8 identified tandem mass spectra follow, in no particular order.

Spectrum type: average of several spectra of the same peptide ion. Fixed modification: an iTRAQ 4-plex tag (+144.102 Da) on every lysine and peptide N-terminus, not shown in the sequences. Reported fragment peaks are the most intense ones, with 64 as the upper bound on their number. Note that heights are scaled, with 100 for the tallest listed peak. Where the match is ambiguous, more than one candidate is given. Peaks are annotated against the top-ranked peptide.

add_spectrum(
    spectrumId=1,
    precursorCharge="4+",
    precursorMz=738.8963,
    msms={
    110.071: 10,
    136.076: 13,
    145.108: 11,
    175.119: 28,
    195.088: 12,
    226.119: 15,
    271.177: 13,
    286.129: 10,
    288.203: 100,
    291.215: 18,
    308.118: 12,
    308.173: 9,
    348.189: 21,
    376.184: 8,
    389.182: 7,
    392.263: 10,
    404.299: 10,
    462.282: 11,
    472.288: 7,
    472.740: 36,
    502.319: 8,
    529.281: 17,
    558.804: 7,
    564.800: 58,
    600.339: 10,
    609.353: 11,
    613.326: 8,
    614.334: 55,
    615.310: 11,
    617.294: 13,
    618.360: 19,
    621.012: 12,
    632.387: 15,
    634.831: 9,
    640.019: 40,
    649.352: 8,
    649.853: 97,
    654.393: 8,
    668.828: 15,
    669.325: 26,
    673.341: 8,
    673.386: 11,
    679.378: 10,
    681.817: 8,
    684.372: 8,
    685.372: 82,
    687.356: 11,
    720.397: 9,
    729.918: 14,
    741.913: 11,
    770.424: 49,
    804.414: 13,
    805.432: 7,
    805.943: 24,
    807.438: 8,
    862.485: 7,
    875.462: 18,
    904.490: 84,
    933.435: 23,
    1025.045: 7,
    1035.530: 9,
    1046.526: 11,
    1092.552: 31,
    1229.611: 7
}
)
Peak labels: 175.119 = y(1) +R | 288.203 = y(2) +L | 679.378 = y(5) +YID | 807.438 = y(6) +Q | 904.490 = y(7) +P | 1035.530 = y(8) +M | 1092.552 = y(9) +G | 1229.611 = y(10) +H | 615.310 = y(10)++ | 308.173 = b(1) +Y | 673.341 = b(4) +LHD | 472.740 = b(6)++ +RD | 529.281 = b(7)++ +I | 564.800 = b(8)++ +A | 614.334 = b(9)++ +V | 649.853 = b(10)++ +A | 685.372 = b(11)++ +A | 741.913 = b(12)++ +I | 770.424 = b(13)++ +G | 805.943 = b(14)++ +A | 862.485 = b(15)++ +L | 621.012 = b(16)+++ +H | 640.019 = b(17)+++ +G | 1025.045 = b(18)++ +M | 271.177 = y(2)-NH3 | 195.088 = internal-HG | 226.119 = internal-PQ | 389.182 = internal-PQY | 617.294 = internal-PQYID | 110.071 = immonium H | 136.076 = immonium Y | 145.108 = whole tag
Match: YLHDRDIAVAAIGALHGMPQYIDLR, 0.99

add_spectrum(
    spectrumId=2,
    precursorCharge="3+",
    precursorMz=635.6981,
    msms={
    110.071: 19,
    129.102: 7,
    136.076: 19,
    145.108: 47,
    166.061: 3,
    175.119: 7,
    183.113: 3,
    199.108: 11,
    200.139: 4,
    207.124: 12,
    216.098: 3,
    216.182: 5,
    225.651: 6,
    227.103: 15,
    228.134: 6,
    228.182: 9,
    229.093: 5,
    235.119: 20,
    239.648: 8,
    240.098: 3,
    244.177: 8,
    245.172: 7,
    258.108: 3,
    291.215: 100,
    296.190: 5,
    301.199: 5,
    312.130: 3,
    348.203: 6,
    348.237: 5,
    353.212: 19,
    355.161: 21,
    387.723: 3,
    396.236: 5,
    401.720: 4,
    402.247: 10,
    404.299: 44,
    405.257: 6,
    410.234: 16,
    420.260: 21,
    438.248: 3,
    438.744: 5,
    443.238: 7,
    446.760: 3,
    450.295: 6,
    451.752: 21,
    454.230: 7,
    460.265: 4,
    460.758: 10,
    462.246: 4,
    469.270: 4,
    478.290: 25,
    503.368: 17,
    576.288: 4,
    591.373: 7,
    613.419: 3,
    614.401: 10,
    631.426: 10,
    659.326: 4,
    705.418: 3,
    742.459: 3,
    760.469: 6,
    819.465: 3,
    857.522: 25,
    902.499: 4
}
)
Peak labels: 291.215 = y(1) +K | 404.299 = y(2) +L | 503.368 = y(3) +V | 631.426 = y(4) +Q | 760.469 = y(5) +E | 857.522 = y(6) +P | 244.177 = b(1) +V | 478.290 = b(3) +PH | 239.648 = b(3)++ | 591.373 = b(4) +L | 296.190 = b(4)++ | 705.418 = b(5) +N | 353.212 = b(5)++ | 819.465 = b(6) +N | 410.234 = b(6)++ | 460.758 = b(7)++ +T | 613.419 = y(4)-H2O | 614.401 = y(4)-NH3 | 742.459 = y(5)-H2O | 420.260 = y(6)-H2O++ | 401.720 = b(6)-NH3++ | 902.499 = b(7)-H2O | 451.752 = b(7)-H2O++ | 216.182 = a(1) | 450.295 = a(3) | 199.108 = internal-PE-CO | 200.139 = internal-LN-CO | 207.124 = internal-PH-CO | 216.098 = internal-NT | 227.103 = internal-PE | 228.134 = internal-LN | 229.093 = internal-NN | 235.119 = internal-PH | 240.098 = internal-EQ-H2O | 258.108 = internal-EQ | 348.203 = internal-PHL | 355.161 = internal-QPE | 454.230 = internal-PEQV | 462.246 = internal-PHLN | 576.288 = internal-PHLNN | 110.071 = immonium H | 145.108 = whole tag
Match: VPHLNNTQPEQVLK, 0.99

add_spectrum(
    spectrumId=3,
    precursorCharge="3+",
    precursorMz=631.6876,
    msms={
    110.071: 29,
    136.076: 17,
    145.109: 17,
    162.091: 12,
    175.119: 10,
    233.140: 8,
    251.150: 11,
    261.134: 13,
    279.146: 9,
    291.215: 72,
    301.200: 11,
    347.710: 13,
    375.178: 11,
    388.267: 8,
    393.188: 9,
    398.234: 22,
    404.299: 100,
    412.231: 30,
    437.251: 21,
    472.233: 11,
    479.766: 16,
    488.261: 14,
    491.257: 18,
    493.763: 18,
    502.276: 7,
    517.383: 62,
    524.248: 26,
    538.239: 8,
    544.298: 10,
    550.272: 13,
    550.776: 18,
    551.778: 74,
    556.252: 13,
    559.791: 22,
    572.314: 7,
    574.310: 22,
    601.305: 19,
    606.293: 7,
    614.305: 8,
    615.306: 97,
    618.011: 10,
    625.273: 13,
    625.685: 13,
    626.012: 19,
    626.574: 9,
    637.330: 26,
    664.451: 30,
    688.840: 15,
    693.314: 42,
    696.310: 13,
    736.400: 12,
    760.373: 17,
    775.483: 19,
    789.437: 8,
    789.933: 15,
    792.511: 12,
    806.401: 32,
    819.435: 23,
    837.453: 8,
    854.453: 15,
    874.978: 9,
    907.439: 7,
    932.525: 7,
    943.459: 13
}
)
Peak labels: 291.215 = y(1) +K | 404.299 = y(2) +L | 517.383 = y(3) +I | 664.451 = y(4) +F | 792.511 = y(5) +Q | 347.710 = b(3)++ +YKN | 412.231 = b(4)++ +E | 493.763 = b(5)++ +Y | 615.306 = b(7)++ +DQ | 688.840 = b(8)++ +F | 775.483 = y(5)-NH3 | 625.685 = p-H2O+++ | 626.012 = p-NH3+++ | 136.076 = immonium Y | 145.109 = whole tag
Match: YKNEYDQFILK, 0.99

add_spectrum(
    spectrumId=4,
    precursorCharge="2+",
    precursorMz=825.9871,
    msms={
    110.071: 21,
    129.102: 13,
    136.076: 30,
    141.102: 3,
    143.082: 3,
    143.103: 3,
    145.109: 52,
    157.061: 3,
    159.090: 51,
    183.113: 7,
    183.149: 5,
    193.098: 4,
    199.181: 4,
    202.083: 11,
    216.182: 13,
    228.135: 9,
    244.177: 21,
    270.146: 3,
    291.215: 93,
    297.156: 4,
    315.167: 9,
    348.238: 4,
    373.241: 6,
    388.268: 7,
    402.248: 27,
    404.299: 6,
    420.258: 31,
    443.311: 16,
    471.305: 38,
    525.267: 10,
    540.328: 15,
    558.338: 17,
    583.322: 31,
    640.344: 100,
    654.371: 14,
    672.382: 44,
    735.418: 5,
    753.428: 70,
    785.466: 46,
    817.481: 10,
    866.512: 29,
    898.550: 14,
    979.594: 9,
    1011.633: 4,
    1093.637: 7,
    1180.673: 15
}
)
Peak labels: 291.215 = y(1) +K | 420.258 = y(2) +E | 583.322 = y(3) +Y | 640.344 = y(4) +G | 753.428 = y(5) +L | 866.512 = y(6) +I | 979.594 = y(7) +L | 1093.637 = y(8) +N | 1180.673 = y(9) +S | 244.177 = b(1) +V | 471.305 = b(3) +QV | 558.338 = b(4) +S | 672.382 = b(5) +N | 785.466 = b(6) +L | 898.550 = b(7) +I | 1011.633 = b(8) +L | 402.248 = y(2)-H2O | 735.418 = y(5)-H2O | 540.328 = b(4)-H2O | 654.371 = b(5)-H2O | 216.182 = a(1) | 443.311 = a(3) | 817.481 = p-NH3++ | 202.083 = internal-SN | 228.135 = internal-QV | 297.156 = internal-QVS-H2O | 315.167 = internal-QVS | 136.076 = immonium Y | 145.109 = whole tag
Match: VQVSNLILGYEK, 0.99

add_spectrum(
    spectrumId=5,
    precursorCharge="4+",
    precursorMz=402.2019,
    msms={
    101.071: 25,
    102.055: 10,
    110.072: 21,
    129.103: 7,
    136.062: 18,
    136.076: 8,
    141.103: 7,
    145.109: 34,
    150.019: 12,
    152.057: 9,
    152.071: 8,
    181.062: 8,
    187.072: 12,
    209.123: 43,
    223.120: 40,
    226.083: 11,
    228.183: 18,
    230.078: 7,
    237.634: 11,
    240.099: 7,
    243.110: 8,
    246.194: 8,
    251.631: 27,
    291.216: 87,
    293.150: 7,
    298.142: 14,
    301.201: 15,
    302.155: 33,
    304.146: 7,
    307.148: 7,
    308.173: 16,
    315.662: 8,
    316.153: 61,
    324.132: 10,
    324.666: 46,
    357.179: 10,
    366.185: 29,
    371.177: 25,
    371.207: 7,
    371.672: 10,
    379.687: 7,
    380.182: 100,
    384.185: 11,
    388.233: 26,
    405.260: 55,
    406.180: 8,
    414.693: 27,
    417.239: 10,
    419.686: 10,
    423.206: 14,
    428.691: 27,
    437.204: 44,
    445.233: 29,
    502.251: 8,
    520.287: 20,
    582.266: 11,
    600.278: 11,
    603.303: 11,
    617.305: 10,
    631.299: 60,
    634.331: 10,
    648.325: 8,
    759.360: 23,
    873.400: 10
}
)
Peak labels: 291.216 = y(1) +K | 405.260 = y(2) +N | 520.287 = y(3) +D | 634.331 = y(4) +N | 308.173 = b(1) +Y | 445.233 = b(2) +H | 223.120 = b(2)++ | 502.251 = b(3) +G | 251.631 = b(3)++ | 631.299 = b(4) +E | 316.153 = b(4)++ | 759.360 = b(5) +Q | 380.182 = b(5)++ | 873.400 = b(6) +N | 437.204 = b(6)++ | 388.233 = y(2)-NH3 | 617.305 = y(4)-NH3 | 307.148 = b(4)-H2O++ | 371.177 = b(5)-H2O++ | 371.672 = b(5)-NH3++ | 428.691 = b(6)-NH3++ | 417.239 = a(2) | 603.303 = a(4) | 187.072 = internal-GE | 230.078 = internal-ND | 243.110 = internal-QN | 324.132 = internal-HGE | 101.071 = immonium Q | 102.055 = immonium E | 110.072 = immonium H | 136.076 = immonium Y | 145.109 = whole tag
Match: YHGEQNVNDNK, 0.99

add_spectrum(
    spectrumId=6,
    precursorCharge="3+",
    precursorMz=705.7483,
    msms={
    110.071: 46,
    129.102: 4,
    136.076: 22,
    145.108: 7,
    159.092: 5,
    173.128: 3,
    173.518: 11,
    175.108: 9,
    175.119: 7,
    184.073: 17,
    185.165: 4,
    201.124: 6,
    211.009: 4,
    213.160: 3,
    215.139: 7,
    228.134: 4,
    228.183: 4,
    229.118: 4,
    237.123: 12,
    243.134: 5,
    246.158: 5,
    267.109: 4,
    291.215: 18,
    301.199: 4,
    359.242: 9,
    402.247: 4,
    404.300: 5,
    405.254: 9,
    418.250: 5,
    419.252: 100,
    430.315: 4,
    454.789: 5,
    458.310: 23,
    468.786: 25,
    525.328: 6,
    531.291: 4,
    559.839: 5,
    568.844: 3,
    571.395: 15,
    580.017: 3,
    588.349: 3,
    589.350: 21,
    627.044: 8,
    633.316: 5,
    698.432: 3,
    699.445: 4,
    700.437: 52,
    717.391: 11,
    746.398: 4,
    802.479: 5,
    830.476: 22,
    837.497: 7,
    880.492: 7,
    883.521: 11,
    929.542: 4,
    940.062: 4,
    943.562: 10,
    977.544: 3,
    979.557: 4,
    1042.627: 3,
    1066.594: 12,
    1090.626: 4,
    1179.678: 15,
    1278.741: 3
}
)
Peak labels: 237.123 = y(2) +FA | 880.492 = y(6) | 979.557 = y(7) +V | 1066.594 = y(8) +S | 1179.678 = y(9) +L | 1278.741 = y(10) +V | 246.158 = b(1) +T | 359.242 = b(2) +I | 458.310 = b(3) +V | 571.395 = b(4) +I | 700.437 = b(5) +E | 837.497 = b(6) +H | 419.252 = b(6)++ | 468.786 = b(7)++ +V | 525.328 = b(8)++ +L | 568.844 = b(9)++ +S | 883.521 = b(13)++ | 940.062 = b(14)++ +I | 559.839 = b(9)-H2O++ | 430.315 = a(3) | 173.128 = internal-LS-CO | 185.165 = internal-IV-CO | 201.124 = internal-LS | 213.160 = internal-IV | 215.139 = internal-IE-CO | 243.134 = internal-IE | 267.109 = internal-EH | 402.247 = internal-KE | 531.291 = internal-KEE | 588.349 = internal-SVKE | 110.071 = immonium H | 145.108 = whole tag
Match: TIVIEHVLSVKEEIFA, 0.99

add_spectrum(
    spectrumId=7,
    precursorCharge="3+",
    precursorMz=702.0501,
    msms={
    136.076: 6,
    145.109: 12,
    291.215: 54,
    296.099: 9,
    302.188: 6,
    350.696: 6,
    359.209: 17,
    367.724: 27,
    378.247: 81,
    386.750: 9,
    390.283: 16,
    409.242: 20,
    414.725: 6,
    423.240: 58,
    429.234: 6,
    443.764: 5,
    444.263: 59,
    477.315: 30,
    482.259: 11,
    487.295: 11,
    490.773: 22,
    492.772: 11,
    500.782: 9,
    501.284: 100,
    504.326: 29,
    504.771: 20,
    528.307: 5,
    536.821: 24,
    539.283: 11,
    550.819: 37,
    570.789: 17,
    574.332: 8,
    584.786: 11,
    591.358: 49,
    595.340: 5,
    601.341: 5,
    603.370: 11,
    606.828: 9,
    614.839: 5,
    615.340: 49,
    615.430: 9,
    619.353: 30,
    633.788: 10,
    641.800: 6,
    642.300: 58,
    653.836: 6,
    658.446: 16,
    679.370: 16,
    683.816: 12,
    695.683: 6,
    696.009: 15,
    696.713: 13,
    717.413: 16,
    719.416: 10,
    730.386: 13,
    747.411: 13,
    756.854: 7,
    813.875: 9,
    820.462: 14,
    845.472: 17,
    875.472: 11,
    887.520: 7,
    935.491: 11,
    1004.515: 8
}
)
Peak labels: 291.215 = y(1) +K | 390.283 = y(2) +V | 504.326 = y(3) +N | 619.353 = y(4) +D | 747.411 = y(5) +Q | 875.472 = y(6) +Q | 1004.515 = y(7) +E | 386.750 = b(4)++ | 887.520 = b(5) +D | 444.263 = b(5)++ | 501.284 = b(6)++ +N | 550.819 = b(7)++ +V | 615.340 = b(8)++ +E | 679.370 = b(9)++ +Q | 487.295 = y(3)-NH3 | 601.341 = y(4)-H2O | 730.386 = y(5)-NH3 | 429.234 = y(6)-H2O++ | 492.772 = b(6)-NH3++ | 606.828 = b(8)-NH3++ | 145.109 = whole tag
Match: VKQQDNVEQQDNVK, 0.99

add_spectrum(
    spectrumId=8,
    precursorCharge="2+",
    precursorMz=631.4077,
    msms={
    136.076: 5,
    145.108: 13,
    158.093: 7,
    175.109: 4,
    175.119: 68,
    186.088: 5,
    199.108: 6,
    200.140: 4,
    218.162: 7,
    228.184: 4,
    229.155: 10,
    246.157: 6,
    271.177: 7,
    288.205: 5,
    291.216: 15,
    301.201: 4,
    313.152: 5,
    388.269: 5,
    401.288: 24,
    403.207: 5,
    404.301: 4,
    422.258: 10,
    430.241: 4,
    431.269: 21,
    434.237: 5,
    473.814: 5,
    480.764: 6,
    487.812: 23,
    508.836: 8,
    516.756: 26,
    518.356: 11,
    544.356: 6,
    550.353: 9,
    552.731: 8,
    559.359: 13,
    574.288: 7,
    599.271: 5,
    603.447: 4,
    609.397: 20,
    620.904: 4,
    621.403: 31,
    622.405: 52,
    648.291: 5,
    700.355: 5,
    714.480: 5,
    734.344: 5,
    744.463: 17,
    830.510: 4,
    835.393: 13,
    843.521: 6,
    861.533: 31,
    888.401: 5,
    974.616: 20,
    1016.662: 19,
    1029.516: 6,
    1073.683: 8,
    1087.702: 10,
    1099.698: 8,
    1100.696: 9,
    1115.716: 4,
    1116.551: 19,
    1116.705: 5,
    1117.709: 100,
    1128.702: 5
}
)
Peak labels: 175.119 = y(1) +R | 288.205 = y(2) +L | 401.288 = y(3) +L | 744.463 = y(6) +ITE | 1016.662 = y(7) +K | 508.836 = y(7)++ | 246.157 = b(1) +T | 518.356 = b(2) +K | 861.533 = b(5) +ITE | 431.269 = b(5)++ | 974.616 = b(6) +L | 487.812 = b(6)++ | 1087.702 = b(7) +L | 544.356 = b(7)++ | 158.093 = y(1)-NH3 | 271.177 = y(2)-NH3 | 714.480 = b(4)-H2O | 843.521 = b(5)-H2O | 218.162 = a(1) | 603.447 = a(3) | 622.405 = p-H2O++ | 145.108 = whole tag
Match: TKITELLR, 0.98

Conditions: Sample species: Plasmodium falciparum. Fragmentation = HCD.